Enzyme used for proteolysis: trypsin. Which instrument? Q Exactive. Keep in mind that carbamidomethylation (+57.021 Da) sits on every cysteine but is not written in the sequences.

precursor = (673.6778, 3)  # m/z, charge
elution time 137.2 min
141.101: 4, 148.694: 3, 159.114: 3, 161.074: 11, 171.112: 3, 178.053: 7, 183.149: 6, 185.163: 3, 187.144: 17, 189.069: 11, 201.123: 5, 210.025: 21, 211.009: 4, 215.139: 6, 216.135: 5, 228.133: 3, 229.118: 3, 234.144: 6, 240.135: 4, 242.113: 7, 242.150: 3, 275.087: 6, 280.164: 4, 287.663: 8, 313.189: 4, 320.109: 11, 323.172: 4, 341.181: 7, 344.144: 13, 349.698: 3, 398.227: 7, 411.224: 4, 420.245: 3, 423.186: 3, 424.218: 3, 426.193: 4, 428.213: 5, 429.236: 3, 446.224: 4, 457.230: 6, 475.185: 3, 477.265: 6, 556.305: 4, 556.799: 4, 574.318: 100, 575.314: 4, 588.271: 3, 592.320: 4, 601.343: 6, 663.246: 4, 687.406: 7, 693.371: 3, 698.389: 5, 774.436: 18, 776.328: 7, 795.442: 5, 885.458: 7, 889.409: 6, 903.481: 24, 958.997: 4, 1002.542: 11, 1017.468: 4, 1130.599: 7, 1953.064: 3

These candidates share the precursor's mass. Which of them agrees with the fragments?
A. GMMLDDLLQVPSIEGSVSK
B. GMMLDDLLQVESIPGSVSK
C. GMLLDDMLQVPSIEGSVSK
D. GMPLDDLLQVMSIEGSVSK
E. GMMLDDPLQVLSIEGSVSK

B = GMMLDDLLQVESIPGSVSK.

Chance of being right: 99%
Marked peaks: 574.318 is y6, 903.481 is y9, 774.436 is y8, 344.144 is internal-LDD, 189.069 is b2, 1002.542 is y10, 161.074 is a2, 320.109 is b3, 287.663 is y6^2, 885.458 is y9-18, 687.406 is y7, 776.328 is b7, 341.181 is internal-PGSV, 1130.599 is y11, 242.113 is internal-PGS, 889.409 is b8, 477.265 is y5, 457.230 is internal-LDDL, 234.144 is y2, 216.135 is y2-18, 428.213 is internal-PGSVS, 201.123 is internal-SI, 663.246 is b6, 1017.468 is b9, 556.305 is y6-18, 556.799 is y11-18^2, 242.150 is internal-LQ, 429.236 is internal-VESI, 475.185 is internal-MLDD, 229.118 is internal-LD, 420.245 is y4, 228.133 is internal-QV